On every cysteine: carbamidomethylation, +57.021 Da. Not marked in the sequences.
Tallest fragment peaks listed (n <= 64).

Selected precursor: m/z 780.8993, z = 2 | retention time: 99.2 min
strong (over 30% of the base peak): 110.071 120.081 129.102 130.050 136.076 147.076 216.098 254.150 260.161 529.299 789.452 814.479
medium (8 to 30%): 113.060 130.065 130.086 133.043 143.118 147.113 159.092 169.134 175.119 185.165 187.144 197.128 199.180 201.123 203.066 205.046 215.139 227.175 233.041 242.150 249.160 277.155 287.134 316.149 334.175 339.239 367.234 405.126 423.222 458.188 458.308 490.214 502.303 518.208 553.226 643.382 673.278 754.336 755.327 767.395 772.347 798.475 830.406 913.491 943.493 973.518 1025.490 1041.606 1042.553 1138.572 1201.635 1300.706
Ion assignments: y1 147.076 | y2 260.161 | y3 423.222 | y7 789.452 | b2 216.098 | b3 287.134 | b6 673.278 | b7 772.347 | b10 1025.490 | b11 1138.572 | y1-NH3 130.050 | y2-H2O 242.150 | b7-H2O 754.336 | b7-NH3 755.327 | int(PVG) 254.150 | int(GIY) 334.175 | int(PVGI) 367.234 | int(AQEE) 458.188 | int(PVGIYL) 643.382 | imm. Y 136.076
Possible sequences:
1. SQAQEEVPVGIYLQ (prob. 0.99)
Intensity explained: 41%; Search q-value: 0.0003; Observed mass: 1559.784 Da

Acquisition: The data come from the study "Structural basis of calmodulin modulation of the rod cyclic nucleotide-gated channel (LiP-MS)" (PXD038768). The sample is from Bos taurus. Experimental condition: material: rod outer segment membranes. Protease for the digest: trypsin. Fragment spectra were generated by HCD and measured on Orbitrap Exploris 480.